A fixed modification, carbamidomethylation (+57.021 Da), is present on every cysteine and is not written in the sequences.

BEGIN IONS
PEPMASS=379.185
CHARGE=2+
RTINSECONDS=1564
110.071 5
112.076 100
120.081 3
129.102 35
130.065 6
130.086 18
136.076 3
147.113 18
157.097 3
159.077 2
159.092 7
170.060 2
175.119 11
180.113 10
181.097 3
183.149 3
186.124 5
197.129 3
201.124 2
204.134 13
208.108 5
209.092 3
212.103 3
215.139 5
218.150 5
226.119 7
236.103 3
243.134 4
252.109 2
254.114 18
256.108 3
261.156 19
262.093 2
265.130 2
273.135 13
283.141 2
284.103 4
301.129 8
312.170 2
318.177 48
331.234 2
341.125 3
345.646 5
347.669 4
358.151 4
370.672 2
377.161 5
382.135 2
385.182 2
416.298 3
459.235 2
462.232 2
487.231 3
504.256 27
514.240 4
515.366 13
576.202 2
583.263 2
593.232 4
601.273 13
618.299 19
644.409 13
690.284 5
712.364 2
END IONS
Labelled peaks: 147.11 (y1 +K); 204.13 (y2 +G); 261.16 (y3 +G); 318.18 (y4 +G); 504.26 (y5 +W); 618.30 (y6 +N); 254.11 (b2 +(ac)-PN); 129.10 (y1-H2O); 130.09 (y1-NH3); 186.12 (y2-H2O); 487.23 (y5-NH3); 601.27 (y6-NH3); 236.10 (b2-H2O); 112.08 (a1); 226.12 (a2); 370.67 (parent-NH3^2); 273.14 (NW-CO internal); 301.13 (NW internal); 358.15 (NWG internal); 159.09 (immonium W)
Putative peptide: (ac)-PNWGGGK (secure, 99%)
Theoretical neutral mass: 756.3555 Da | Matched intensity: 69% | Bond coverage: 6 of 6 | Protein match: Cysteine and glycine-rich protein 1 (CSRP1, P21291) | Taxon: Homo sapiens | Observed mass: 756.355 Da

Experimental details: The biological material was derived from Homo sapiens. Protein cleavage by trypsin. Peptides were fragmented with HCD.